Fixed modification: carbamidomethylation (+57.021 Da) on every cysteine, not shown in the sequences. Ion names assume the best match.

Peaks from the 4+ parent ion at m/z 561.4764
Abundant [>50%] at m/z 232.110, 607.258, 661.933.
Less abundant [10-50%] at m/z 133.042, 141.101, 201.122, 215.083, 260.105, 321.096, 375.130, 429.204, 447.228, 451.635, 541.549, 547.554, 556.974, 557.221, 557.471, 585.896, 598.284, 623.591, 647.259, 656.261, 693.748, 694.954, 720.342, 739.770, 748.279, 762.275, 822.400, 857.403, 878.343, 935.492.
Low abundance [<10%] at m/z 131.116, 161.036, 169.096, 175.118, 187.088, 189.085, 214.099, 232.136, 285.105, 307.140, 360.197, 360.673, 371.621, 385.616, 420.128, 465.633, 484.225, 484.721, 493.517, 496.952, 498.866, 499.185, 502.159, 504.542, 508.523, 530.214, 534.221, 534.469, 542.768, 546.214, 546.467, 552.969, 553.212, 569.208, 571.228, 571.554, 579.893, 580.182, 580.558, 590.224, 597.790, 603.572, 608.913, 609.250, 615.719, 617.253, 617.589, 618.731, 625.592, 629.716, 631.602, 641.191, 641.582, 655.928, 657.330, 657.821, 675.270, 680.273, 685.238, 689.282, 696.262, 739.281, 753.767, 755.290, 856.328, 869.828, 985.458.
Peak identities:
175.118  y_1 +R
360.197  y_3 +QG
447.228  y_4 +S
607.258  y_5 +C
720.342  y_6 +L
360.673  y_6²⁺
857.403  y_7 +H
429.204  y_7²⁺
985.458  y_8 +Q
542.768  y_9²⁺ +V
878.343  y_14²⁺
585.896  y_14³⁺
623.591  y_15³⁺ +I
661.933  y_16³⁺ +D
694.954  y_17³⁺ +V
260.105  b_2 +CV
375.130  b_3 +D
641.191  b_5 +ID[+37.9469]
762.275  b_12²⁺
484.225  y_8-H2O²⁺
484.721  y_8-NH3²⁺
597.790  y_10-H2O²⁺
598.284  y_10-NH3²⁺
869.828  y_14-NH3²⁺
753.767  b_12-NH3²⁺
133.042  a_1
232.110  a_2
556.974  p-H2O⁴⁺
557.221  p-NH3⁴⁺
557.471  p-NH3⁴⁺ iso1
Hits:
#1 CVDIDECTQVQHLCSQGR + a calcium ion in place of two protons (+37.947 Da) (site open) [highly likely, 90%]
Source protein: Latent-transforming growth factor beta-binding protein 1 (LTBP1, Q14766) | Protein positions: 913-930 | Protein's organism: Homo sapiens | Observed mass: 2241.876 Da

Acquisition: Source organism: Homo sapiens. Sample details: strain: HEK293T; material: recombinant protein purified from conditioned medium; genotype: wild type; protein: LTBP1. The digesting enzyme was trypsin. Instrument and fragmentation method: Q Exactive, HCD.